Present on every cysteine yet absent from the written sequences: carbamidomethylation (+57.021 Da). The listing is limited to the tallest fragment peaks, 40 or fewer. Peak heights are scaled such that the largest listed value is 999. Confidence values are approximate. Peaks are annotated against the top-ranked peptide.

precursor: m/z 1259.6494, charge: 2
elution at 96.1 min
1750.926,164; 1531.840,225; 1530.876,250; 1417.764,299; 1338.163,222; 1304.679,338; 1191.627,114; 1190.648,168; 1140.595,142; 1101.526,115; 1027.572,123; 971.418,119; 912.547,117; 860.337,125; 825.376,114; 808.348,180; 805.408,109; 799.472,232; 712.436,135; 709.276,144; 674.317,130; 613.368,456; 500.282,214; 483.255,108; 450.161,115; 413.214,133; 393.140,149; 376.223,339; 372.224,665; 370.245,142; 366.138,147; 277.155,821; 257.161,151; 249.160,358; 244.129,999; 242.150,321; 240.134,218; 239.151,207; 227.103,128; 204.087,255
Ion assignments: y2-NH3 = 227.103 | internal LQ = 242.150 | y2 = 244.129 | a2 = 249.160 | internal QK = 257.161 | b2 = 277.155 | internal LQK = 370.245 | y3 = 372.224 | b3 = 376.223 | internal YND = 393.140 | internal YNDG = 450.161 | y4-NH3 = 483.255 | y4 = 500.282 | y5 = 613.368 | y6 = 712.436 | y7 = 799.472 | b7-NH3 = 808.348 | b7 = 825.376 | y8 = 912.547 | b8-NH3 = 971.418 | y9 = 1027.572 | b9 = 1101.526 | y10 = 1190.648 | y11 = 1304.679 | y12 = 1417.764 | y15 = 1750.926
Leading candidate: LYVYNDGYLLNYDLSVLQKPQ 0.99
Elemental formula: C118H176N26O35
Error: +2.0 ppm
Matched intensity: 74%
Cleavages seen: 15 of 20
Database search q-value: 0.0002
From protein: Olfactomedin-4 (OLFM4, Q6UX06)
Position in protein: 490-510

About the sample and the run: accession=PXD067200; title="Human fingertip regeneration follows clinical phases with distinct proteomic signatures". The material is from Homo sapiens. Recorded for this sample: material: wound fluid; clinical group: fingertip amputation wound; treatment: silicone finger cap. The proteins were cleaved with trypsin. Instrument for these spectra: Q Exactive HF.